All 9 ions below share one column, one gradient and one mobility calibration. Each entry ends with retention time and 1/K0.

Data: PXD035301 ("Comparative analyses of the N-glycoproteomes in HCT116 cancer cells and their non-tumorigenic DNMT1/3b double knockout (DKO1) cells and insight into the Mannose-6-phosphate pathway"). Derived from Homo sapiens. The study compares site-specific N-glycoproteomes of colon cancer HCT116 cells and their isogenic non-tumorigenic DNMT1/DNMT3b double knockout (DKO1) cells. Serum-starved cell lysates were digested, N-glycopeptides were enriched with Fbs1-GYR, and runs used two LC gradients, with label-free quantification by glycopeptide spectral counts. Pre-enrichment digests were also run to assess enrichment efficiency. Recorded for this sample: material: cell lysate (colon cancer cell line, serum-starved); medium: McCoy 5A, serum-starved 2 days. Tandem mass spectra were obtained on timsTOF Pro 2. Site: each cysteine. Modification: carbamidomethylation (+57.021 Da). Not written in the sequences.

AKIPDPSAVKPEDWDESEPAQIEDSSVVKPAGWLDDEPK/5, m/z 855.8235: 73.9 min, 1/K0 1.026
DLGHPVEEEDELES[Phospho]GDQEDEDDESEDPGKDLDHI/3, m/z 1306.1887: 63.7 min, 1/K0 1.121
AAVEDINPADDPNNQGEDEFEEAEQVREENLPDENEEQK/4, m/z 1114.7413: 63.7 min, 1/K0 1.064
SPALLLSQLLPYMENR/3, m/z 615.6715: 96.6 min, 1/K0 0.864
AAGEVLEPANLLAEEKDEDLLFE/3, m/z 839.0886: 94.1 min, 1/K0 0.930
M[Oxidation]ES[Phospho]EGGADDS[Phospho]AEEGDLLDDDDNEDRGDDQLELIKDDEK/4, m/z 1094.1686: 70.1 min, 1/K0 0.937
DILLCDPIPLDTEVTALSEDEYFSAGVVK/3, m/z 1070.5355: 99.8 min, 1/K0 1.171
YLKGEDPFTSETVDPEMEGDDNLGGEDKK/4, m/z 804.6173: 55.9 min, 1/K0 0.993
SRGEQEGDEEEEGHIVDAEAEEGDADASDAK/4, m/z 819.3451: 33.6 min, 1/K0 0.871